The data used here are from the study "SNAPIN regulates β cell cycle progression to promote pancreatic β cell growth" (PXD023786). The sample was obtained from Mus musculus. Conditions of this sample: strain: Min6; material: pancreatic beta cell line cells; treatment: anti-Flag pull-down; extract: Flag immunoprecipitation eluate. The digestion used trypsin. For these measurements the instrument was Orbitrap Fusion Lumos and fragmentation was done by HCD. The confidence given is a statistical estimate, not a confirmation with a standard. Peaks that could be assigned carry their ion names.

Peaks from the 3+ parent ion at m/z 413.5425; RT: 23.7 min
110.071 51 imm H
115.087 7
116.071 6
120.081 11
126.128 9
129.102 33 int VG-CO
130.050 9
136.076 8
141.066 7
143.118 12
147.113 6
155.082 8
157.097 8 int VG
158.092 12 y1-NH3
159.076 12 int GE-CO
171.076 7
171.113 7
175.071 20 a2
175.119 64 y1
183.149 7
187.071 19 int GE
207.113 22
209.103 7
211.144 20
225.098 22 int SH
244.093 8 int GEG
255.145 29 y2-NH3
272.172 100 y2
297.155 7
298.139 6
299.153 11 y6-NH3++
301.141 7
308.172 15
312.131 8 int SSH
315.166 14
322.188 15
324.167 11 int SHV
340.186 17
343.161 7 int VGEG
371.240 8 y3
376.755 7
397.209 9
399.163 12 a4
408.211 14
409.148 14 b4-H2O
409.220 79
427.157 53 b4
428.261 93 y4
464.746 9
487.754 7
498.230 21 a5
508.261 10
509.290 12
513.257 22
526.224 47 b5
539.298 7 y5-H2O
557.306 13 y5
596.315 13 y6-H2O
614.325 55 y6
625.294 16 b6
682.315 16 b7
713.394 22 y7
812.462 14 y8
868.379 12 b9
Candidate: DSSHVVGEGVPR
Probability: 99%
Alternative assignments: none
Mods: none | Explained intensity: 67% | Cleavages seen: 8 of 11 | Measured neutral mass: 1237.606 Da | Cleavage: one end was not made by the enzyme | Stretches of unproven order: D1-H4